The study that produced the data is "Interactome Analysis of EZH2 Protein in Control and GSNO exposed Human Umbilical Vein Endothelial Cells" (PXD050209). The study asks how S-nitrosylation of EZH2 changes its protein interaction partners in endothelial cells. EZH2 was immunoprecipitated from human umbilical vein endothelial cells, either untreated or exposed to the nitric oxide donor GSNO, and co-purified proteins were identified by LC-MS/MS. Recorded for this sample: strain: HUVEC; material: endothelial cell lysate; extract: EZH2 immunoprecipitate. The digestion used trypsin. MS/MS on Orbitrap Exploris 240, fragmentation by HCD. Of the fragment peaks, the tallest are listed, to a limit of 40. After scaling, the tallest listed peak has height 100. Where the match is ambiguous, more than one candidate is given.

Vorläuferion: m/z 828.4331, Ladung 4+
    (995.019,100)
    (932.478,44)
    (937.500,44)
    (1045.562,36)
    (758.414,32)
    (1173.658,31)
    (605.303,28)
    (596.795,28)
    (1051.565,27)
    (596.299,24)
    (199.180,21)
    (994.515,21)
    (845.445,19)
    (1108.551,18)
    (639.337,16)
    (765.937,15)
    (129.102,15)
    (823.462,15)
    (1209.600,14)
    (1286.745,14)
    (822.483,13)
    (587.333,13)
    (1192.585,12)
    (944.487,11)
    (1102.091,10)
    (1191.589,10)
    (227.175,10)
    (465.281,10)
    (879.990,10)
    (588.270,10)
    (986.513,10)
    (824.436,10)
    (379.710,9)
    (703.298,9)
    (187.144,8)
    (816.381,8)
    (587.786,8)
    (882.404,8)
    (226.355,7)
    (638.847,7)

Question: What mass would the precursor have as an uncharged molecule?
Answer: Computed: 3309.703 Da. Method: (m/z − 1.00728) × 4.

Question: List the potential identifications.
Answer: {"IITHPNFNGNTLDN(+0.98)DIMLIKLSSPATLNSR": "95%"}

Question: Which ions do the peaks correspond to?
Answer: a2 (199.180) | b2 (227.175) | y7^2 (379.710) | b4 (465.281) | y11^2 (587.333) | b11-H2O^2 (596.299) | b11-NH3^2 (596.795) | b11^2 (605.303) | y7 (758.414) | y14^2 (765.937) | y15^2 (822.483) | y8 (845.445) | y16^2 (879.990) | y9 (932.478) | y18-NH3^2 (986.513) | b9 (994.515) | y18^2 (995.019) | y10 (1045.562) | y19^2 (1051.565) | y20^2 (1102.091) | b10 (1108.551) | y11 (1173.658) | b11-H2O (1191.589) | b11-NH3 (1192.585) | b11 (1209.600) | y12 (1286.745)

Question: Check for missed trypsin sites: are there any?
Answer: The peptide has 1, after K20.